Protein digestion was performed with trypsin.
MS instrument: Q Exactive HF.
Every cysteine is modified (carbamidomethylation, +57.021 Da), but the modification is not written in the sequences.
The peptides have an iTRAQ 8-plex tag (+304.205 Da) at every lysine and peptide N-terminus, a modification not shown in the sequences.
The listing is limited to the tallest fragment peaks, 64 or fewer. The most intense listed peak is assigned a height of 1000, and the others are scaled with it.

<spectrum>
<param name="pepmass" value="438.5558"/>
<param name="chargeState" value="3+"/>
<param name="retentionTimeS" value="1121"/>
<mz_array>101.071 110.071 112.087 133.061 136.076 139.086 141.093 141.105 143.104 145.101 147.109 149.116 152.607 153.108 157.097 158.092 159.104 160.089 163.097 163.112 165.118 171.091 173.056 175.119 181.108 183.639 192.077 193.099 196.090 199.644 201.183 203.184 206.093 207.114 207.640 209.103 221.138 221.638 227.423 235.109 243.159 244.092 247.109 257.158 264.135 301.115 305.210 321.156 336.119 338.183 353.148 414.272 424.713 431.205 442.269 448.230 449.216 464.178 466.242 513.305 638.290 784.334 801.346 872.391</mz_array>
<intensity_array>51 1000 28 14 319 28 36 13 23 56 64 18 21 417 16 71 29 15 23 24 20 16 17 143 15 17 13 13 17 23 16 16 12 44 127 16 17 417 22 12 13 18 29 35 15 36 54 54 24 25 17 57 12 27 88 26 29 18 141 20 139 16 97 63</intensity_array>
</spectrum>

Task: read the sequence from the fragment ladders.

Since the precursor at m/z 438.5558 has charge 3+, its neutral mass is 1312.646 Da.

Reading the y ions from the C-terminus, with water plus a proton (19.018) as the start:
y1 175.119: +156.101 = R
y2 338.183: +163.064 = Y
y3 466.242: +128.059 = Q
y5 638.290: +172.048 = possibly D + G (order not shown)
y6 801.346: +163.056 = Y
y7 872.391: +71.045 = A
From the last y ion up to MH+: 441.26 = H with the terminal +304.21

Starting from a proton (1.007), the b series reads from the N-terminus:
b1 442.269: +441.262 = H with the terminal +304.21
b2 513.305: +71.036 = A

Partial sequence: HAY[172.048 Da]QYR.

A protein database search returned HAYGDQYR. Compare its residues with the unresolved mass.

GD accounts for the 172.048 gap (calc. 172.048).
Calculated mass 1312.647 Da; observed 1312.646 Da.

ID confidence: 0.99
Interpreted peaks: 175.119: y1 +R | 338.183: y2 +Y | 466.242: y3 +Q | 638.290: y5 +GD | 801.346: y6 +Y | 872.391: y7 +A | 442.269: b1 +H | 221.638: b1^2 | 513.305: b2 +A | 257.158: b2^2 | 424.713: b5^2 +YGD | 158.092: y1-NH3 | 321.156: y2-NH3 | 448.230: y3-H2O | 449.216: y3-NH3 | 784.334: y6-NH3 | 414.272: a1 | 173.056: int(GD) | 207.114: int(AY-CO) | 235.109: int(AY) | 244.092: int(DQ) | 301.115: int(GDQ) | 336.119: int(YGD) | 464.178: int(YGDQ) | 101.071: Q immonium | 110.071: H immonium | 112.087: R-NH3 immonium | 136.076: Y immonium | 305.210: cleaved tag